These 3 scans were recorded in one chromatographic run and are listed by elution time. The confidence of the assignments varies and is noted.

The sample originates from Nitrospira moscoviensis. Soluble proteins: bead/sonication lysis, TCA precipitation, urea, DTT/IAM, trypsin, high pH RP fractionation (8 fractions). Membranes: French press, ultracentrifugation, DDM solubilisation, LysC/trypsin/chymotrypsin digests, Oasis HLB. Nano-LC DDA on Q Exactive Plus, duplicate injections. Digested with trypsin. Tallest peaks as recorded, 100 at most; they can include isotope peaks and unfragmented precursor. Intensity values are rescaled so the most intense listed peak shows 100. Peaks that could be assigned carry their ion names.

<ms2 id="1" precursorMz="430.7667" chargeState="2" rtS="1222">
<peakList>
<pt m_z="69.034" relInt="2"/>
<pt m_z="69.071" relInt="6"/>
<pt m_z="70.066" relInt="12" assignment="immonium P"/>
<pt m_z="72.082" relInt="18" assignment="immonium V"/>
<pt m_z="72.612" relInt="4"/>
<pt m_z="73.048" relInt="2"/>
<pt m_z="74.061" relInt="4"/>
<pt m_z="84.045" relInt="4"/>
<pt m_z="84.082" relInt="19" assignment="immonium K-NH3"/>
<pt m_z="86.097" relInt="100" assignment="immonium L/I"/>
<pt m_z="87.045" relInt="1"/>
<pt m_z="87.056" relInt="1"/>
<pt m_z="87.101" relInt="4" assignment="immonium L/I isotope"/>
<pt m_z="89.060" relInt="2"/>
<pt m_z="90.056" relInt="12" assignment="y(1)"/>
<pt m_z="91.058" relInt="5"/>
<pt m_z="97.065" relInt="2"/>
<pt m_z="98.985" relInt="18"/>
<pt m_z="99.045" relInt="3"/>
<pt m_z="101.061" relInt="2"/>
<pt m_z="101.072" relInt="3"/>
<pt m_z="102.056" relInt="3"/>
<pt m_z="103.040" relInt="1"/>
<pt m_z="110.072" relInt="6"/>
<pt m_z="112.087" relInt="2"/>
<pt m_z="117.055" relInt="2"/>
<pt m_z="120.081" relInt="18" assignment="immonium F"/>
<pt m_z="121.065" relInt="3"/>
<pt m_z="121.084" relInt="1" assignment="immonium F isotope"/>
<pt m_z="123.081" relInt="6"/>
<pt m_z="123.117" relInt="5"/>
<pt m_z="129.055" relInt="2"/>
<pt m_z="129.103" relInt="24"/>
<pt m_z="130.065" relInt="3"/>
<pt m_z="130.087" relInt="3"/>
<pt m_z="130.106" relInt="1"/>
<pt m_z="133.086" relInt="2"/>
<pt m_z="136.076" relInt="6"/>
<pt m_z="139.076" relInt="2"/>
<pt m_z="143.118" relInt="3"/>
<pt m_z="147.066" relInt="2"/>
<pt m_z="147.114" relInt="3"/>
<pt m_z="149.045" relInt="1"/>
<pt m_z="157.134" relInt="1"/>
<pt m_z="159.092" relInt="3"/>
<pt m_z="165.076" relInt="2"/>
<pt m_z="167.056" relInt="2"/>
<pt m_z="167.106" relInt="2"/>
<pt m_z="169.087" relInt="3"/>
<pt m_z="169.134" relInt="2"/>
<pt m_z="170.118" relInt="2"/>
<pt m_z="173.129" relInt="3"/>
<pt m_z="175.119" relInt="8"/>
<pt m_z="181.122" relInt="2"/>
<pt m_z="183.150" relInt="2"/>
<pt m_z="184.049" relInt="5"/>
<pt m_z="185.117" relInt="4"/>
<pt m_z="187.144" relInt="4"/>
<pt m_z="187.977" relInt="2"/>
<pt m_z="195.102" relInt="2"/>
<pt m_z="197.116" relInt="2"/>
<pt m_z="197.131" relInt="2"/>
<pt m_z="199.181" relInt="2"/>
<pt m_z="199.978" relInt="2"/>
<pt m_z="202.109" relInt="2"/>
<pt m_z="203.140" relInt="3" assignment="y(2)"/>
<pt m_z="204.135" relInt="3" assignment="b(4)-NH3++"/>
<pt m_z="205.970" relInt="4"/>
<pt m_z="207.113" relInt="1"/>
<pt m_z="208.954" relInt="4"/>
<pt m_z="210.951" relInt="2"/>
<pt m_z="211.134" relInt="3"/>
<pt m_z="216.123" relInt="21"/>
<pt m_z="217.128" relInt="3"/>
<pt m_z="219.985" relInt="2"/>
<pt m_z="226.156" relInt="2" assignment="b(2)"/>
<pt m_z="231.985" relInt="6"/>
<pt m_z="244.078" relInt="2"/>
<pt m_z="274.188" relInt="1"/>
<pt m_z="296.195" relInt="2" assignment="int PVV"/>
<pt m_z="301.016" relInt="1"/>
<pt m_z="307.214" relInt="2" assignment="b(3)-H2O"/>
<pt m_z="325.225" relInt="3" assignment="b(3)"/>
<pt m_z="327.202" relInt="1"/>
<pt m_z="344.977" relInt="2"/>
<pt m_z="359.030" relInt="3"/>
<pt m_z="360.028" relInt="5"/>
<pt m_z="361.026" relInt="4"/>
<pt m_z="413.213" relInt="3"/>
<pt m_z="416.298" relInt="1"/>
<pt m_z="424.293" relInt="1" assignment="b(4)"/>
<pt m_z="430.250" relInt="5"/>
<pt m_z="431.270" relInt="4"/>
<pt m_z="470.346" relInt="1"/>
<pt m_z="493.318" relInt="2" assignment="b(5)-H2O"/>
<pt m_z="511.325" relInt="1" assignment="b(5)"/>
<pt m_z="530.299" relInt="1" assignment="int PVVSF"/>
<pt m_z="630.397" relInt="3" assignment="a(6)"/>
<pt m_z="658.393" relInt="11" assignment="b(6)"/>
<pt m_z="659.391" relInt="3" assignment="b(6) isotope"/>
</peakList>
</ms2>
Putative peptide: KPVVSFIA - more likely than not

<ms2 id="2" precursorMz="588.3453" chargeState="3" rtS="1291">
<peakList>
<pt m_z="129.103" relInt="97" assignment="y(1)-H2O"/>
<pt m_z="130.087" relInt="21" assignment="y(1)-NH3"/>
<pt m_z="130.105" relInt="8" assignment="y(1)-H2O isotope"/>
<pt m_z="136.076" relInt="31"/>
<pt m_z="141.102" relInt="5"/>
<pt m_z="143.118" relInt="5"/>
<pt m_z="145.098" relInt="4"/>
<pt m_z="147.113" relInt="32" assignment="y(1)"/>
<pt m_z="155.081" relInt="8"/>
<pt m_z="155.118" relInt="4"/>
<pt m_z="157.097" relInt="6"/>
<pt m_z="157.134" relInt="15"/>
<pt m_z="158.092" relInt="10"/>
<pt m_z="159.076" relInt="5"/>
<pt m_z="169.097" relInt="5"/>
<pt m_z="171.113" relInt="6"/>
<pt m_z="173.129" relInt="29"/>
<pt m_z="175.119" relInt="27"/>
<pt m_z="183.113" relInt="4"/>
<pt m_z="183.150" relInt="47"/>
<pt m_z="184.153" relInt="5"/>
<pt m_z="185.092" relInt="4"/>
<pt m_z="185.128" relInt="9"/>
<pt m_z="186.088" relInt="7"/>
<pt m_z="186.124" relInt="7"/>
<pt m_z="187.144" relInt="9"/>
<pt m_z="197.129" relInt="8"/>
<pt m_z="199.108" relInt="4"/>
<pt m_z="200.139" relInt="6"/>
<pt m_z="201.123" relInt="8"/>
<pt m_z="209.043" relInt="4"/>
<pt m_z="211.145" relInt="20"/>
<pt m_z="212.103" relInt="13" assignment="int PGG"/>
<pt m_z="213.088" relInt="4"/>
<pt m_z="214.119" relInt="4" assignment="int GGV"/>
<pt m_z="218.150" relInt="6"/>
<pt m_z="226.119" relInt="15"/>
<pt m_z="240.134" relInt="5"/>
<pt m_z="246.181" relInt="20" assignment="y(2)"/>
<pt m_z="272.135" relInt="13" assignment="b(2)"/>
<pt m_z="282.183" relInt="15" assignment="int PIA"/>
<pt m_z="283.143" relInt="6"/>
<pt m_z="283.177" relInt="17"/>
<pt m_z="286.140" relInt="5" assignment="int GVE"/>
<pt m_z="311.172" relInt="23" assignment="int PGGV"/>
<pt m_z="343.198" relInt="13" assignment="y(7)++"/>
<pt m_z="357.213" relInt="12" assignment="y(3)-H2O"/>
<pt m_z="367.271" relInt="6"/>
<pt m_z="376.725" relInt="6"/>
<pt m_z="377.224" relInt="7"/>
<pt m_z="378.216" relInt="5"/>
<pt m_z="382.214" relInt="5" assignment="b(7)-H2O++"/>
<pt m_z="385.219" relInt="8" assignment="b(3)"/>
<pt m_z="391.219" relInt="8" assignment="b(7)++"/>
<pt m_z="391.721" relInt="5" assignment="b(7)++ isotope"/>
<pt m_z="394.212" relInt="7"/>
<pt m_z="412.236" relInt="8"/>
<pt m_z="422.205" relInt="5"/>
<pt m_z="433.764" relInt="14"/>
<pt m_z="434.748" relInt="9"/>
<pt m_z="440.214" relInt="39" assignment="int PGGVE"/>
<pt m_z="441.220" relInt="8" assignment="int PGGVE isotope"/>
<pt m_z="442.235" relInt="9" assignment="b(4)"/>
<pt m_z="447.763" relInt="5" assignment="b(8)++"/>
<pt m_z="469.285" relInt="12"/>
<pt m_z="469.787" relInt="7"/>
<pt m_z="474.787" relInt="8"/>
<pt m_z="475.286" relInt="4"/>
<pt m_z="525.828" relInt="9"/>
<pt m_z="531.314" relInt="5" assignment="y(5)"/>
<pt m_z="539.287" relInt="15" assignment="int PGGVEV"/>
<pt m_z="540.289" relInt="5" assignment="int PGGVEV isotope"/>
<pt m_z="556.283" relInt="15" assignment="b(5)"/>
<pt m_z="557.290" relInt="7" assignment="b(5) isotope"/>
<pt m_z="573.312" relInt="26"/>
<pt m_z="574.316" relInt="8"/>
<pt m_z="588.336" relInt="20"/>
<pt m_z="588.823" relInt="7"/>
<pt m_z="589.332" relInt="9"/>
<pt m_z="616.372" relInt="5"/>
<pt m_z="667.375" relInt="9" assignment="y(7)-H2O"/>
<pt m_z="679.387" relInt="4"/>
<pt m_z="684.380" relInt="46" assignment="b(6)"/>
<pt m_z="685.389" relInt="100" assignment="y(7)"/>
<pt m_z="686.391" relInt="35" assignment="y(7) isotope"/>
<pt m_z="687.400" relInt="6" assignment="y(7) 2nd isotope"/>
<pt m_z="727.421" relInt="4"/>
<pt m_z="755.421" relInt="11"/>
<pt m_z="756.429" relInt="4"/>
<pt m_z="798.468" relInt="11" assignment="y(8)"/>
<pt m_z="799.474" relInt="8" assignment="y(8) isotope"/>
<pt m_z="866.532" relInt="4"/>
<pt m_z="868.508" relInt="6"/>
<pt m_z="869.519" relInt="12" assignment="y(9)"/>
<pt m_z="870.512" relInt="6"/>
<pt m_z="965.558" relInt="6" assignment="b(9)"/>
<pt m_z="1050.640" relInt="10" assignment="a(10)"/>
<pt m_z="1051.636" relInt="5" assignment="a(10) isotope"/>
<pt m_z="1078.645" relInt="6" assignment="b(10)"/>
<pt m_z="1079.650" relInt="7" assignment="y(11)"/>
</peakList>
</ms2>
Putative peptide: (fo)-SRIGNKPIAIPGGVEVK - more likely than not; else S(fo)RIGNKPIAIPGGVEVK - less likely
Positional isomers that this scan does not fully resolve.
Protein's organism: Nitrospira moscoviensis

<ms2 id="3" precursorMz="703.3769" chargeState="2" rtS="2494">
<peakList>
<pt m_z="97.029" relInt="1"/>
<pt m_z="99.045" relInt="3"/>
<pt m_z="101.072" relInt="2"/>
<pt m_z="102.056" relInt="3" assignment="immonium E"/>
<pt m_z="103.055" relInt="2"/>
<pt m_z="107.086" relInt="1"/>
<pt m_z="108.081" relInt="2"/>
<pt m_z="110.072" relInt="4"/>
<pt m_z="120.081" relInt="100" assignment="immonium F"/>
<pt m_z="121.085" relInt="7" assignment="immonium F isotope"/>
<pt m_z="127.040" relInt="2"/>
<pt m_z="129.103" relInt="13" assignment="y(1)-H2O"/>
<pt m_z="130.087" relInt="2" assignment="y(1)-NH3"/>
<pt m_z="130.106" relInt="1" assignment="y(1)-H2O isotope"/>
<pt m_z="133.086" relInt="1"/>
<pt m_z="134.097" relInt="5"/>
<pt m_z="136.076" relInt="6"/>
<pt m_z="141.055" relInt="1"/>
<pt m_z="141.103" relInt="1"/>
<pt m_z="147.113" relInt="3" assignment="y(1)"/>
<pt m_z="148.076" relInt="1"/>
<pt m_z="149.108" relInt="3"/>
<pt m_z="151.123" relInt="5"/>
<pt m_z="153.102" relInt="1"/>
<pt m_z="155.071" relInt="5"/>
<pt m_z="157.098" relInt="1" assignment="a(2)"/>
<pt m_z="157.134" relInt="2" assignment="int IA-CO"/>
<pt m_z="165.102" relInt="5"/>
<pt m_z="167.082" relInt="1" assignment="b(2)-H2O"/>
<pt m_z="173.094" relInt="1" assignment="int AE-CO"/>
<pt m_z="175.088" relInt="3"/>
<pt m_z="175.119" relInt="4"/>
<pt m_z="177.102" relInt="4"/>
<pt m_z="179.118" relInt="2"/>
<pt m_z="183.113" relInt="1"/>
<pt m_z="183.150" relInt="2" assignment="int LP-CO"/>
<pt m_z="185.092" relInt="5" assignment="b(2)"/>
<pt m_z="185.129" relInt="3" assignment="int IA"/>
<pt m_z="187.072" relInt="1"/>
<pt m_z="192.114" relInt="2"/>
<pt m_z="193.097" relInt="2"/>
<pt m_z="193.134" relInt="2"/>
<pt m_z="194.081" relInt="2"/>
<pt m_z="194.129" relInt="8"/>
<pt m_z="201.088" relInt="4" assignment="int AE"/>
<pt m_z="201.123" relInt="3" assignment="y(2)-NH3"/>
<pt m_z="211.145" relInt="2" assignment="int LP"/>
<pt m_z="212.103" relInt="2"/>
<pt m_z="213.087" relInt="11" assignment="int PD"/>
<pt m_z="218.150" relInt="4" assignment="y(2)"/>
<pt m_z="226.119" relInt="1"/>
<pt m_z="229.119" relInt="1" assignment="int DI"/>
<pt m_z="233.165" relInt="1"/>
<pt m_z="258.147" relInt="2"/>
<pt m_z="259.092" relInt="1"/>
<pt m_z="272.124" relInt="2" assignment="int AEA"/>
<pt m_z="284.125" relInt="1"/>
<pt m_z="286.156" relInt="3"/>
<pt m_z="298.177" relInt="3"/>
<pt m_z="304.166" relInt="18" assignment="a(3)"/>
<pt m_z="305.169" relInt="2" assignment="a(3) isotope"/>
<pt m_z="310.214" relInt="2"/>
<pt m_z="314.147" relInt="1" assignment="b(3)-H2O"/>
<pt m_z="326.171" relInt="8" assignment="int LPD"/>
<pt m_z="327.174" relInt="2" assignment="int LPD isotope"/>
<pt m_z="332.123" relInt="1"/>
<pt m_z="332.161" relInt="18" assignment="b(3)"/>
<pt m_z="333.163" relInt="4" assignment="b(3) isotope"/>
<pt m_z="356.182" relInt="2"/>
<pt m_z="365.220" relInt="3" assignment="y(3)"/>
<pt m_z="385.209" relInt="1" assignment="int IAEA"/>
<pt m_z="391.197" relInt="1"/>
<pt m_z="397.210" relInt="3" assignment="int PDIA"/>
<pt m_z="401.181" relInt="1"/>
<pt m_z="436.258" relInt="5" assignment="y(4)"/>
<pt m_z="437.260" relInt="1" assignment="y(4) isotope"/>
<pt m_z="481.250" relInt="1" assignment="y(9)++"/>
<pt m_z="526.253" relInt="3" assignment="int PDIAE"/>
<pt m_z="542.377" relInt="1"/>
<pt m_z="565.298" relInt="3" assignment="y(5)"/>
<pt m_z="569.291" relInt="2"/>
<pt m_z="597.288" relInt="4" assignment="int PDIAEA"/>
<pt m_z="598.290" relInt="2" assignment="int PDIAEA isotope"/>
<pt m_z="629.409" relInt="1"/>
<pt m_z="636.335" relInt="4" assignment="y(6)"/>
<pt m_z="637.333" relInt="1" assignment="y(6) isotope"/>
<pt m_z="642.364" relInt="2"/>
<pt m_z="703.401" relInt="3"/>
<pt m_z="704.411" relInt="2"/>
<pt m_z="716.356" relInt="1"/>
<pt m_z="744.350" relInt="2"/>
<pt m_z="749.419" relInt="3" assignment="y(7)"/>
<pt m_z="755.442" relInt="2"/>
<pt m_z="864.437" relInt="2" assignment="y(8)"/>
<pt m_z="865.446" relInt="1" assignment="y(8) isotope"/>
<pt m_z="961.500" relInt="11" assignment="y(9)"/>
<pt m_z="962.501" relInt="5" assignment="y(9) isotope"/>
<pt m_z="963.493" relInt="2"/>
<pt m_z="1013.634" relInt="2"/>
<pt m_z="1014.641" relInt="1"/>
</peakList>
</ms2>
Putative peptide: (fo)-VGFLPDIAEAFAK - highly likely
Error: +7.3 ppm | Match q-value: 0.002 | Protein's organism: Nitrospira moscoviensis